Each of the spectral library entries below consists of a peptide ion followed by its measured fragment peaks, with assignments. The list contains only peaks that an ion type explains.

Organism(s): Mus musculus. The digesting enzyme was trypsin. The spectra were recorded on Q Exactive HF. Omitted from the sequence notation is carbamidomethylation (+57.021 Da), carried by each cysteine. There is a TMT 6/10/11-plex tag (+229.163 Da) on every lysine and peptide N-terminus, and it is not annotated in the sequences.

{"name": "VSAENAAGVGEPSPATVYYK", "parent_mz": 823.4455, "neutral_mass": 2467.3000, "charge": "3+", "msms": [[102.056, 6, "imm(E)"], [141.103, 12, "int. PA-CO"], [157.098, 20, "int. GV"], [167.082, 9, "int. PS-H2O"], [169.098, 21, "int. PA"], [185.092, 15, "int. PS"], [187.072, 10, "int. GE"], [230.171, 43, "tag ion"], [252.135, 33, "int. PAT-H2O"], [270.145, 22, "int. PAT"], [301.245, 8, "a1+"], [329.239, 21, "b1+"], [353.182, 8, "int. PSPA"], [376.276, 49, "y1+"], [416.272, 17, "b2+"], [487.309, 24, "b3+"], [539.340, 61, "y2+"], [588.357, 9, "a4+"], [616.352, 41, "b4+"], [702.404, 100, "y3+"], [730.395, 81, "b5+"], [773.437, 14, "a6+"], [801.434, 45, "b6+"], [872.469, 42, "b7+"], [902.520, 27, "y5+"], [929.491, 82, "b8+"], [973.559, 9, "y6+"], [1000.566, 8, "a9+"], [1028.561, 17, "b9+"], [1070.610, 22, "y7+"], [1085.581, 12, "b10+"], [1214.622, 12, "b11+"], [1254.697, 18, "y9+"]]}
Certainty: high, 99%

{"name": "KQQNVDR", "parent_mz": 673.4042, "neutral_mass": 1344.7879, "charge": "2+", "msms": [[112.087, 9, "imm(R-NH3)"], [158.093, 9, "y1-NH3+"], [175.119, 100, "y1+"], [230.170, 81, "tag ion"], [479.298, 23, "b4++"], [486.233, 9, "y4-NH3+"], [559.433, 7, "a1+"], [586.347, 29, "b6++"], [587.429, 18, "b1+"], [664.396, 10, "parent-H2O++"], [664.890, 29, "parent-NH3++"], [957.590, 11, "b4+"], [1171.676, 33, "b6+"]]}
Certainty: fairly high, 95%

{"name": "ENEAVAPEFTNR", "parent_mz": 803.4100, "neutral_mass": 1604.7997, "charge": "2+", "msms": [[120.081, 13, "imm(F)"], [141.103, 9, "int. AP-CO"], [158.093, 9, "y1-NH3+"], [169.098, 19, "int. AP"], [175.119, 33, "y1+"], [199.108, 9, "int. PE-CO"], [227.103, 25, "int. PE"], [230.171, 100, "tag ion"], [272.136, 13, "y2-NH3+"], [331.219, 20, "a1+"], [359.213, 20, "b1+"], [374.171, 9, "int. PEF"], [473.257, 14, "b2+"], [537.279, 22, "y4+"], [574.305, 20, "a3+"], [602.300, 42, "b3+"], [645.342, 11, "a4+"], [673.337, 59, "b4+"], [744.411, 12, "a5+"], [746.348, 10, "y6-NH3+"], [763.375, 17, "y6+"], [772.406, 44, "b5+"], [834.412, 12, "y7+"], [843.443, 35, "b6+"], [933.481, 9, "y8+"], [1004.518, 16, "y9+"], [1247.602, 12, "y11+"]]}
Certainty: high, 99%

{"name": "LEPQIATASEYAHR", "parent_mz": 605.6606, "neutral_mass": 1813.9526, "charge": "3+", "msms": [[101.072, 6, "imm(Q)"], [110.072, 27, "imm(H)"], [136.076, 6, "imm(Y)"], [145.097, 7, "int. AT-CO"], [158.093, 7, "y1-NH3+"], [173.092, 9, "int. AT"], [175.119, 40, "y1+"], [209.104, 7, "int. AH"], [226.119, 17, "int. PQ"], [230.171, 43, "tag ion"], [295.152, 13, "y2-NH3+"], [312.178, 6, "y2+"], [315.260, 10, "a1+"], [343.255, 23, "b1+"], [383.216, 8, "y3+"], [444.303, 9, "a2+"], [472.298, 100, "b2+"], [546.280, 21, "y4+"], [569.350, 15, "b3+"], [669.414, 25, "a4+"], [675.321, 6, "y5+"], [697.409, 98, "b4+"], [762.355, 23, "y6+"], [810.497, 7, "b5+"], [833.393, 14, "y7+"], [934.441, 20, "y8+"], [1005.478, 15, "y9+"]]}
Certainty: high, 99%

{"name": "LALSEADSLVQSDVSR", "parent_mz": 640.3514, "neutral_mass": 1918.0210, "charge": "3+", "msms": [[102.056, 21, "imm(E)"], [158.093, 15, "y1-NH3+"], [175.119, 47, "y1+"], [228.135, 11, "int. VQ"], [230.171, 100, "tag ion"], [245.125, 15, "y2-NH3+"], [262.151, 13, "y2+"], [315.260, 12, "a1+"], [343.255, 35, "b1+"], [361.220, 45, "y3+"], [414.292, 56, "b2+"], [476.246, 11, "y4+"], [527.377, 51, "b3+"], [563.280, 30, "y5+"], [596.399, 24, "b4-H2O+"], [614.409, 33, "b4+"], [674.311, 14, "y6-NH3+"], [691.338, 39, "y6+"], [743.452, 58, "b5+"], [790.407, 42, "y7+"], [814.489, 13, "b6+"], [929.517, 38, "b7+"], [998.539, 26, "b8-H2O+"], [1016.550, 18, "b8+"]]}
Certainty: high, 99%